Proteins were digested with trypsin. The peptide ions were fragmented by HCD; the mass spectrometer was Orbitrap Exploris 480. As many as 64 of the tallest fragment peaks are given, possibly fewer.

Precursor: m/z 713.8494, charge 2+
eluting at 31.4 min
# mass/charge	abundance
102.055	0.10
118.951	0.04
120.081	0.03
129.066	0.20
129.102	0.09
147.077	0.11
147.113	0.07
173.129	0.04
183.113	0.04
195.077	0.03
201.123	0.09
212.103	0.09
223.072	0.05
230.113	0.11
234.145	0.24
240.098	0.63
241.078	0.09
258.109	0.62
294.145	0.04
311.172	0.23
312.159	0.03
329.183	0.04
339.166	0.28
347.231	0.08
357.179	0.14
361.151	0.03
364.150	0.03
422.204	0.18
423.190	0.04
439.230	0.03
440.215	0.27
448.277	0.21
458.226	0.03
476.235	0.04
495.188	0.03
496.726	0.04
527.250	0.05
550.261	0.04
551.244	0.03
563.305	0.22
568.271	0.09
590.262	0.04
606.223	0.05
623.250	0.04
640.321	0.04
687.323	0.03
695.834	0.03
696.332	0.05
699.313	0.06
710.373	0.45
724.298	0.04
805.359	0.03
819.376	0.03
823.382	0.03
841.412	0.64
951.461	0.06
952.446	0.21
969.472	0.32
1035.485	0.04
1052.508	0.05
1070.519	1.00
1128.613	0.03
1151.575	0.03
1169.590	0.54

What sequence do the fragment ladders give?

A neutral mass of 1425.684 Da follows from the precursor at m/z 713.8494 with charge 2+.

y series, read from the C-terminus, beginning at water plus a proton (19.018):
y1 147.113: +128.095 = K
y2 234.145: +87.032 = S
y3 347.231: +113.086 = L/I
y4 448.277: +101.046 = T
y5 563.305: +115.028 = D
y6 710.373: +147.068 = F
y7 841.412: +131.039 = M
y8 969.472: +128.060 = Q
y9 1070.519: +101.047 = T
y10 1169.590: +99.071 = V
The last y ion falls 257.10 short of MH+, which corresponds to a mass that would fit A + W, or E + Q

b ions in order from the N-terminus, measured from a proton (1.007):
b2 258.109: +257.102 = a mass that would fit A + W, or E + Q
b3 357.179: +99.070 = V
b4 458.226: +101.047 = T

These singly charged ions give only part of the sequence: (257.102 Da)VTQMFDTLSK. L is written for L/I.

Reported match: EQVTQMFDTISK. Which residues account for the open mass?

The gap of 257.102 is EQ, calculated 257.101.
Peptide mass: 1425.681 Da (calculated).

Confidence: 99%
Labelled peaks:
102.06 → a1+
120.08 → Imm-F
129.10 → y1-H2O+
147.11 → y1+
173.13 → VT-CO internal
183.11 → VT-H2O internal
201.12 → VT internal
230.11 → a2+
234.15 → y2+
240.10 → b2-H2O+
258.11 → b2+
329.18 → a3+
339.17 → b3-H2O+
347.23 → y3+
357.18 → b3+
364.15 → FDT internal
440.22 → b4-H2O+
448.28 → y4+
458.23 → b4+
476.24 → y8-H2O++
495.19 → MFDT internal
527.25 → y9-NH3++
563.31 → y5+
568.27 → b5-H2O+
640.32 → y11-H2O++
699.31 → b6-H2O+
710.37 → y6+
841.41 → y7+
951.46 → y8-H2O+
952.45 → y8-NH3+
969.47 → y8+
1052.51 → y9-H2O+
1070.52 → y9+
1151.58 → y10-H2O+
1169.59 → y10+